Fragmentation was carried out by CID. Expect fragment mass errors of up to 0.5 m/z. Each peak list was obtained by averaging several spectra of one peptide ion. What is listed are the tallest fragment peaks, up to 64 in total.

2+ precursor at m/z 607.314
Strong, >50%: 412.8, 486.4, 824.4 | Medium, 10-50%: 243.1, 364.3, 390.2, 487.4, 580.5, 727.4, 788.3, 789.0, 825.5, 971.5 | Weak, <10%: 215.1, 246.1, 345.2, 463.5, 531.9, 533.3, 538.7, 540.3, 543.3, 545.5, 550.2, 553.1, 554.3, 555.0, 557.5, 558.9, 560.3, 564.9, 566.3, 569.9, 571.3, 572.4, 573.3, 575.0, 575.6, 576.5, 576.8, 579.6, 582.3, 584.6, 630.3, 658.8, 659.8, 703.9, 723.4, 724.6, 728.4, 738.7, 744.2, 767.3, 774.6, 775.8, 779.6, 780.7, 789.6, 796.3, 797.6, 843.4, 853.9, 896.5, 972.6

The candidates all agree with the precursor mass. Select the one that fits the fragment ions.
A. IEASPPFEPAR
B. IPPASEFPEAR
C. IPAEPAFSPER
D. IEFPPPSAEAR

D. In terms of matched b and y ions, the counts are 4 for A, 1 for B, 1 for C and 13 for D.

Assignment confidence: 99%
Identified fragments:
| m/z | ion |
|---|---|
| 215.1 | a2 |
| 243.1 | b2 |
| 246.1 | y2 |
| 364.3 | y7++ |
| 390.2 | b3 |
| 412.8 | y8++ |
| 486.4 | y9++ |
| 533.3 | y5 |
| 566.3 | b5-H2O |
| 630.3 | y6 |
| 727.4 | y7 |
| 728.4 | y7 iso1 |
| 824.4 | y8 |
| 825.5 | y8 iso1 |
| 971.5 | y9 |
| 972.6 | y9 iso1 |